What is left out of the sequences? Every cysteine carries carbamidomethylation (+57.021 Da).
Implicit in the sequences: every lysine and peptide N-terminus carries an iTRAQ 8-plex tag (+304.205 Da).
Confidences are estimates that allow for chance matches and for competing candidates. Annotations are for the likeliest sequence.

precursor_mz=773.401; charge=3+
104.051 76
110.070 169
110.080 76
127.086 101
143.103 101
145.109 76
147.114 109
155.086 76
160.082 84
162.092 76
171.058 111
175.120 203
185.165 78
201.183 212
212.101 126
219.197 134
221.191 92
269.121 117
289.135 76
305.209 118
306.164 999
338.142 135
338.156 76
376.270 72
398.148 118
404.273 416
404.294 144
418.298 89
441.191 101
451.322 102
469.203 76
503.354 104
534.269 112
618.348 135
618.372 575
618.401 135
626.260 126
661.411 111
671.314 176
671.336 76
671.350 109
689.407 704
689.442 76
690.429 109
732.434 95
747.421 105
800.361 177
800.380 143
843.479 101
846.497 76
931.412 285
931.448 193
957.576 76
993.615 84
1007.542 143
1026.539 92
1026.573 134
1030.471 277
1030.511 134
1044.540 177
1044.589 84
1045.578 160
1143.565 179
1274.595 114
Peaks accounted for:
y1	175.120
y2	306.164
y4	534.269
y5	671.336
y6	800.380
y7	931.412
y8	1030.471
y9	1143.565
y10	1274.595
b1	404.273
b2	503.354
b3	618.372
b4	689.407
b6	843.479
y2-17	289.135
b9-18	1026.539
internal PGG	212.101
internal PGGG	269.121
internal MEH	398.148
imm M	104.051
imm H	110.070
whole tag	305.209
Putative peptide: VVDAPGGGSMLVMEHLDMR
Estimated probability: 90%
Modifications: only the fixed ones; Protein: Ketosamine-3-kinase (Fn3krp, Q8K274); Position in protein: 76-94; Precursor neutral mass: 2317.181 Da

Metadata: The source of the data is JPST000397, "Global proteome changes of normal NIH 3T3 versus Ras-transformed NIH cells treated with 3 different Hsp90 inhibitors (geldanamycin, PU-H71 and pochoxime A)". Sampled organism(s): Mus musculus. Experimental condition: material: cultured fibroblast cells; time: 24 h treatment; medium: DMEM with 10% fetal bovine serum; mixed in run: normal NIH-3T3 and Ras-transformed NIH-3T3 cells treated with vehicle (DMSO), geldanamycin, PU-H71 or pochoxime A. The proteins were cleaved with trypsin. MS/MS acquired on TripleTOF 5600.